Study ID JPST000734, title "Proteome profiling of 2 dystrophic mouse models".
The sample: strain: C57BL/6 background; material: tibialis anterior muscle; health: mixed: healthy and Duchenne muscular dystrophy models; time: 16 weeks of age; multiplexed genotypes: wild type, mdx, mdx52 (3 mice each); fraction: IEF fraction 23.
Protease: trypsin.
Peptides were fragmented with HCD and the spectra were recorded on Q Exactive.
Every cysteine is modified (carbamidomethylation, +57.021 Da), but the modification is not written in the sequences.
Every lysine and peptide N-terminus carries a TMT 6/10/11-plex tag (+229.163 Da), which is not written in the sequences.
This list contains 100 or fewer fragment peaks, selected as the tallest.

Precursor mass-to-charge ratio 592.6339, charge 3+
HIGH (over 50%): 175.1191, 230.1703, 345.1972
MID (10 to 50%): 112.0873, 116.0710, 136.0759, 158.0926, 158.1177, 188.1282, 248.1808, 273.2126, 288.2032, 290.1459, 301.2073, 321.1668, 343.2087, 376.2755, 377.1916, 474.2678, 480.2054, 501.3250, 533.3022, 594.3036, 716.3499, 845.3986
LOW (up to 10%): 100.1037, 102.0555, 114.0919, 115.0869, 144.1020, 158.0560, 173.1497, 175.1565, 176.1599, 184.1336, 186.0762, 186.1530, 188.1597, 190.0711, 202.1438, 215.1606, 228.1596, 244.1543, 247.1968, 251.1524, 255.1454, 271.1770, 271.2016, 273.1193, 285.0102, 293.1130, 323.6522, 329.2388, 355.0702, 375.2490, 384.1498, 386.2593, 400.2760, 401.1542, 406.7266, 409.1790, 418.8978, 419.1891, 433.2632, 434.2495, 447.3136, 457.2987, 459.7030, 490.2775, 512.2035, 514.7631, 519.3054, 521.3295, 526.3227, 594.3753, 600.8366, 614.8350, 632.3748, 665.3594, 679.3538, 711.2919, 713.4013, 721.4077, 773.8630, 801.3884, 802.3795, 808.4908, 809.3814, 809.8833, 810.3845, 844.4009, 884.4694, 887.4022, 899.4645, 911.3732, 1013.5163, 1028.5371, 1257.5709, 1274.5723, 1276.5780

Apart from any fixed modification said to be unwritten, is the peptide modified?
Affirmative: deamidation on N1.

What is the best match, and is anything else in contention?
N[Deamidated]YKAEYEEDR [99%]

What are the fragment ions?
345.20 -> b1 | 175.12 -> y1 | 230.17 -> whole tag | 290.15 -> y2 | 716.35 -> y9 2+ | 158.09 -> y1-NH3 | 533.30 -> b5 2+ | 136.08 -> imm(Y) | 112.09 -> imm(R-NH3) | 419.19 -> y3 | 711.29 -> y5 | 273.12 -> y2-NH3 | 102.06 -> imm(E) | 679.35 -> b7 2+ | 721.41 -> YKAE internal | 911.37 -> y7 | 614.84 -> b6 2+ | 801.39 -> b9 2+ | 433.26 -> b3 2+

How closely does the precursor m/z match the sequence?
The m/z should be 592.6333 in theory, so the error is +1.1 ppm.

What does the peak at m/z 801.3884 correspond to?
The peak at m/z 801.3884 comes from b9 2+, that is, the first 9 residues (NYKAEYEED), charge 2+.

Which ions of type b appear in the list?
b1, b3, b5, b6, b7 and b9.